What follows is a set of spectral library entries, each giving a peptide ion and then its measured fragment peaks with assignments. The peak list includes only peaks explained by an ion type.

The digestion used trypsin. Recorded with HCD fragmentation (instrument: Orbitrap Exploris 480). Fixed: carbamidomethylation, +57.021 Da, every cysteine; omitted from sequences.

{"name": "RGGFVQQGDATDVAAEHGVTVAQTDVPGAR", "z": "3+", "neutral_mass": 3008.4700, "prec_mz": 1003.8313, "mz": [110.071, 129.066, 175.119, 195.087, 226.118, 294.156, 383.202, 400.229, 499.299, 517.286, 550.765, 607.780, 614.326, 616.786, 645.349, 666.321, 666.822, 693.329, 701.838, 704.369, 715.372, 737.354, 768.891, 773.409, 801.876, 804.406, 839.927, 843.430, 870.407, 889.459, 898.918, 914.469, 945.457, 948.452, 989.971, 997.824, 998.975, 1013.536, 1016.491, 1039.503, 1048.512, 1049.009, 1084.025, 1114.583, 1119.039, 1148.060, 1213.656, 1232.564, 1247.098, 1247.594, 1256.097, 1270.674, 1305.628, 1331.628, 1402.670, 1407.731, 1418.688, 1473.709, 1536.788, 1602.749], "intensity": [543, 53, 102, 80, 111, 66, 131, 455, 841, 75, 55, 87, 128, 241, 90, 153, 167, 64, 154, 533, 149, 79, 124, 109, 91, 71, 112, 178, 509, 185, 691, 624, 234, 559, 335, 300, 206, 350, 63, 220, 106, 227, 216, 829, 61, 82, 257, 566, 70, 121, 502, 999, 161, 140, 145, 262, 76, 247, 137, 625], "label": ["immonium H", "int GA", "y1", "int HG", "int PGA", "int HGV", "y4-NH3", "y4", "y5", "b5", "b11-NH3++", "b12-H2O++", "y6", "b12++", "b6", "b13++", "b13++ isotope", "b14-NH3++", "b14++", "y14++", "y7", "b15++", "y15++", "b7", "b16++", "y16++", "y17++", "y8", "b17++", "y18++", "b18++", "y9", "b9", "b19++", "b20-H2O++", "precursor-H2O+++", "b20++", "y10", "b10", "b21-H2O++", "b21++", "b21++ isotope", "b22++", "y11", "y23++", "b23++", "y12", "b12", "y25++", "b25-NH3++", "b25++", "y13", "b26++", "b13", "b14", "y14", "y29-NH3++", "b15", "y15", "b16"]}
Match confidence: firm

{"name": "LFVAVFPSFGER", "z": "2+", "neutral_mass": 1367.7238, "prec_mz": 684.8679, "mz": [112.087, 120.081, 143.118, 158.092, 171.112, 175.119, 185.092, 219.149, 233.165, 247.144, 261.160, 270.181, 304.162, 314.149, 318.181, 332.160, 344.154, 346.671, 360.228, 361.184, 403.270, 417.251, 420.206, 431.265, 502.337, 508.251, 518.226, 530.332, 595.282, 674.325, 675.309, 692.335, 821.394, 822.379, 839.403, 938.471, 991.503, 1009.508, 1108.577, 1255.655], "intensity": [12, 357, 52, 13, 137, 131, 16, 95, 694, 94, 828, 116, 19, 18, 177, 13, 12, 53, 293, 22, 74, 50, 38, 228, 34, 23, 16, 32, 49, 34, 102, 882, 31, 60, 999, 551, 17, 901, 494, 24], "label": ["immonium R-NH3", "immonium F", "int VA-CO", "y1-NH3", "int VA", "y1", "int PS", "int FV-CO", "a2", "int FV", "b2", "int VAV", "y2", "int FPS-H2O", "int FVA", "int FPS", "y3-NH3", "y6++", "b3", "y3", "a4", "int FVAV", "y7++", "b4", "a5", "y4", "int PSFGE", "b5", "y5", "y6-H2O", "y6-NH3", "y6", "y7-H2O", "y7-NH3", "y7", "y8", "y9-H2O", "y9", "y10", "y11"]}
Match confidence: firm

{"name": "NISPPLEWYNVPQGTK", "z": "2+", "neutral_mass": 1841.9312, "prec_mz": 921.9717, "mz": [129.102, 130.086, 136.075, 147.112, 157.097, 159.091, 183.149, 185.092, 195.112, 200.139, 211.107, 211.143, 226.118, 228.134, 248.160, 282.145, 283.139, 297.155, 298.139, 305.181, 308.196, 315.165, 340.185, 384.187, 395.228, 412.220, 433.240, 437.238, 512.282, 513.264, 526.267, 530.292, 623.317, 629.361, 716.365, 743.403, 751.398, 755.885, 756.384, 764.892, 803.372, 808.408, 808.909, 906.466, 1092.544, 1203.583, 1221.588, 1313.643, 1334.672, 1414.697, 1431.724, 1528.776, 1615.807], "intensity": [25, 20, 16, 39, 117, 11, 27, 93, 12, 302, 53, 22, 24, 307, 29, 25, 22, 44, 29, 80, 57, 100, 31, 21, 25, 14, 20, 91, 32, 15, 14, 515, 33, 50, 81, 85, 20, 37, 42, 999, 14, 26, 29, 132, 162, 13, 93, 11, 40, 11, 184, 208, 66], "label": ["y1-H2O", "y1-NH3", "immonium Y", "y1", "int SP-CO", "immonium W", "int PL-CO", "int SP", "int PP", "a2", "b2-NH3", "int PL", "int PQ", "b2", "y2", "int SPP", "int PQG", "b3-H2O", "b3-NH3", "y3", "int PPL", "b3", "int PLE", "int PQGT", "int ISPP", "b4", "y4", "int PPLE", "y5-H2O", "y5-NH3", "int PLEW", "y5", "int PPLEW", "y6", "y12++", "y7", "b7", "y13-H2O++", "y13-NH3++", "y13++", "int PLEWYN", "y14++", "y14++ isotope", "y8", "y9", "y10-H2O", "y10", "b11", "y11", "y12-NH3", "y12", "y13", "y14"]}
Match confidence: firm